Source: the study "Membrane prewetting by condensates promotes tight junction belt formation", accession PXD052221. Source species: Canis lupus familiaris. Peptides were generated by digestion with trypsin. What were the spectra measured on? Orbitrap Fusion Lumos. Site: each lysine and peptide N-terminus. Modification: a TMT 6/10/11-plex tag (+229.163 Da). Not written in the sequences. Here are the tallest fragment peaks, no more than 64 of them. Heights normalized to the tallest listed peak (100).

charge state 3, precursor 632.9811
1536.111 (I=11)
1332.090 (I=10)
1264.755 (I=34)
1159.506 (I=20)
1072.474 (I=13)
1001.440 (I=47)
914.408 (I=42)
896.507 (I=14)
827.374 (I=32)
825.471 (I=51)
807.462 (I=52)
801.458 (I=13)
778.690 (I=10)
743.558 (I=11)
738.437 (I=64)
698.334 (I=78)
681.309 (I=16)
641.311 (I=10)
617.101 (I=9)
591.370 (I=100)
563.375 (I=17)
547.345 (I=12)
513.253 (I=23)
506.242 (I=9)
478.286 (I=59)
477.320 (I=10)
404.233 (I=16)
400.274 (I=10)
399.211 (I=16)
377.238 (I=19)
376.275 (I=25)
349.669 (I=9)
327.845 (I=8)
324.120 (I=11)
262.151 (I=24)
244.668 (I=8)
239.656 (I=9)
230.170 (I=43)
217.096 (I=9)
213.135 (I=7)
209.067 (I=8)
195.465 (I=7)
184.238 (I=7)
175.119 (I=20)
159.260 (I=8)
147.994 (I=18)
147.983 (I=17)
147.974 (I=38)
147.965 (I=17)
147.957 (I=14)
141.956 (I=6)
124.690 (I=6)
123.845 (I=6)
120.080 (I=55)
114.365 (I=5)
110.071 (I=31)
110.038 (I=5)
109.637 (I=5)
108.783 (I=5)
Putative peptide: FTLFSASSEGQNHSR (90%)
PTMs: only the fixed ones; Elemental formula: C79[13C]4H126N23[15N]O27; Theoretical neutral mass: 1895.9329 Da; Precursor error: -6.0 ppm; Explained intensity: 68%; Bonds covered: 14 of 14; Observed mass: 1895.921 Da
Peak labels: y1 (175.119), y2 (262.151), y3 (399.211), y4 (513.253), y5 (641.311), y6 (698.334), y6(2+) (349.669), y7 (827.374), y8 (914.408), y9 (1001.440), y10 (1072.474), y11 (1159.506), b1 (377.238), b2 (478.286), b3 (591.370), b4 (738.437), b5 (825.471), b6 (896.507), y6-NH3 (681.309), b5-H2O (807.462), a3 (563.375), H immonium (110.071), F immonium (120.080), tag ion (230.170)